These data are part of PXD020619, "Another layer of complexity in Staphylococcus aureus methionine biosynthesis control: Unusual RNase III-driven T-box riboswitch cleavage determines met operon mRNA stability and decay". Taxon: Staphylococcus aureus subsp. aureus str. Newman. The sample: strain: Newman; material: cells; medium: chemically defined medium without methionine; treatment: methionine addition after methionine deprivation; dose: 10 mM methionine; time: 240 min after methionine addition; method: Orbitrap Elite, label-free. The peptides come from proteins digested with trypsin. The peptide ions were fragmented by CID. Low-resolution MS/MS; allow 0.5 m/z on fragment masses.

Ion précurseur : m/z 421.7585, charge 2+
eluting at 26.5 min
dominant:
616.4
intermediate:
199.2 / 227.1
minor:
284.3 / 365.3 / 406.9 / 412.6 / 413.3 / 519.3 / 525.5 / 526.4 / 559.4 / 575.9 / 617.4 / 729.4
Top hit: IIGGGQLGK - confident, 99%
Modifications: none
Molecular formula: C37H67N11O11
Error: +0.3 ppm
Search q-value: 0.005
Taxon: Staphylococcus aureus
Measured neutral mass: 841.502 Da
Stretches of unproven order: G4-K9
Peak identities: 199.2 (a2); 227.1 (b2); 284.3 (b3); 365.3 (y8++); 412.6 (prec-H2O++); 616.4 (y7); 617.4 (y7 M+1); 729.4 (y8)